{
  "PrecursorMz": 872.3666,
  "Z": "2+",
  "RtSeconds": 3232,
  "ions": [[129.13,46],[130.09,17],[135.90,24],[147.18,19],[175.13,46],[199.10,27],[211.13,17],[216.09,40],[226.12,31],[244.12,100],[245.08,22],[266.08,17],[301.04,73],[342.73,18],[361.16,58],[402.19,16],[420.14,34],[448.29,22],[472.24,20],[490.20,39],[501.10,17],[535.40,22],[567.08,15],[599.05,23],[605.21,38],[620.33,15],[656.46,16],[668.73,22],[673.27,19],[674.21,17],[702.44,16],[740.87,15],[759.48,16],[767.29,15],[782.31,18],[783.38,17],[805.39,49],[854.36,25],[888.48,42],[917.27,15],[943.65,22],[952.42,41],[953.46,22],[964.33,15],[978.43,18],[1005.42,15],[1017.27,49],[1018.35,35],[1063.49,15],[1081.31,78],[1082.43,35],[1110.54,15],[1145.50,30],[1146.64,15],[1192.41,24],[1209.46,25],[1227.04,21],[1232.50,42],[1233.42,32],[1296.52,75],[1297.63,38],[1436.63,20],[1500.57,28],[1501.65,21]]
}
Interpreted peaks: y1 at 175.13; a2 at 216.09; b2-H2O at 226.12; b2 at 244.12; b3 at 301.04; y2 at 361.16; a4 at 420.14; b4 at 448.29; y3-H2O at 472.24; y3 at 490.20; y4 at 605.21; y6 at 805.39; y7 at 952.42; y7+i at 953.46; y8-H2O at 1063.49; y8 at 1081.31; y8+i at 1082.43; y9-NH3 at 1192.41; y9 at 1209.46; y10 at 1296.52; y10+i at 1297.63; y12 at 1500.57; y12+i at 1501.65
Best match: NEGFSQEM(+15.99)SLDEWR
Confidence: 0.99
PTMs: oxidation on M8 | Share of listed intensity explained: 52% | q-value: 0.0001 | Residues whose order the peaks leave open: N1-E2, S9-L10

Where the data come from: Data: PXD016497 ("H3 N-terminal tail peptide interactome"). Sample organism: Xenopus laevis. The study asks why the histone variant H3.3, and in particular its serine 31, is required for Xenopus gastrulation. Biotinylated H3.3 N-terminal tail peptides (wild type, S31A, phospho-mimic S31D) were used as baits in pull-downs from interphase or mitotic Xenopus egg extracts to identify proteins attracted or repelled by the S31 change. The sample: material: egg extract; extract: biotinylated H3.3 N-terminal tail peptide pull-down, streptavidin beads. Digestion enzyme: trypsin. Mass spectrometer Orbitrap Fusion, fragmentation HCD. Low-resolution MS/MS; allow 0.5 m/z on fragment masses.